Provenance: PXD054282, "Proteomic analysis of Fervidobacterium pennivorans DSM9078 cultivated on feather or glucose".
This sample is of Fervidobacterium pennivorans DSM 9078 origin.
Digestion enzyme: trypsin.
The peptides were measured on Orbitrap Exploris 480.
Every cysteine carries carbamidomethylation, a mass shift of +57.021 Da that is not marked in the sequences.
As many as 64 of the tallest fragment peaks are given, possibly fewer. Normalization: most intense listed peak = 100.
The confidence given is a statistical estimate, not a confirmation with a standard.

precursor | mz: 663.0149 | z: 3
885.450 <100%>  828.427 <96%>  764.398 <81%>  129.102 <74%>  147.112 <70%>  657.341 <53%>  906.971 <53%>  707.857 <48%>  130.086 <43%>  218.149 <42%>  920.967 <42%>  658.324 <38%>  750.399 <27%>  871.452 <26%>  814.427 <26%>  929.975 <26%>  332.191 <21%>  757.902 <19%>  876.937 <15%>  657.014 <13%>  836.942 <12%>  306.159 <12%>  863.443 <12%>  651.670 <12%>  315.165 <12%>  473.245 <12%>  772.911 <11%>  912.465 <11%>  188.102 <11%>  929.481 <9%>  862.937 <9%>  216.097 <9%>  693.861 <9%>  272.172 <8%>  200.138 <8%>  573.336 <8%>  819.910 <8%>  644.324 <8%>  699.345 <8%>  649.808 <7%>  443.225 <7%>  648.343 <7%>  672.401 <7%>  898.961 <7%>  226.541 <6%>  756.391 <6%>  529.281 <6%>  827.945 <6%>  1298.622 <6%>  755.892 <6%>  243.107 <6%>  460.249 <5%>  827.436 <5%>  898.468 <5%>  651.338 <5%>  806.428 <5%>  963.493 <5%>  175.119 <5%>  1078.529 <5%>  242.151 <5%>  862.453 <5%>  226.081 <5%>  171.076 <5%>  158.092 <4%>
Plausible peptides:
1) NTTRPMLSREEVLQNAK: high
PTMs: none
Theoretical neutral mass: 1986.0317 Da
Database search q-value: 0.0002
Protein match: Tyrosine--tRNA ligase (tyrS, H9UEM8)
Protein positions: 90-106
Species: Fervidobacterium pennivorans
Neutral mass: 1986.023 Da
Residues the ladder does not order: N1-T2, T3-R4, P5-L7, S8-R9
Interpreted peaks:
y1+ 147.112
y2+ 218.149
y3+ 332.191
y4+ 460.249
y5+ 573.336
y6+ 672.401
y13++ 757.902
b2+ 216.097
b4+ 473.245
b7+ 814.427
b9++ 529.281
b11++ 658.324
b12++ 707.857
b13++ 764.398
b14++ 828.427
b15++ 885.450
b16++ 920.967
y1-H2O+ 129.102
y1-NH3+ 130.086
y2-H2O+ 200.138
y3-NH3+ 315.165
y4-NH3+ 443.225
y14-NH3++ 827.436
b11-NH3+ 1298.622
b11-NH3++ 649.808
b12-NH3++ 699.345
b13-NH3++ 755.892
b14-NH3++ 819.910
b15-NH3++ 876.937
a2+ 188.102
prec-H2O+++ 657.014
prec-NH3+++ 657.341
int LQ 242.151
int QN 243.107
b13-NH3++ iso1 756.391
y14-NH3++ iso1 827.945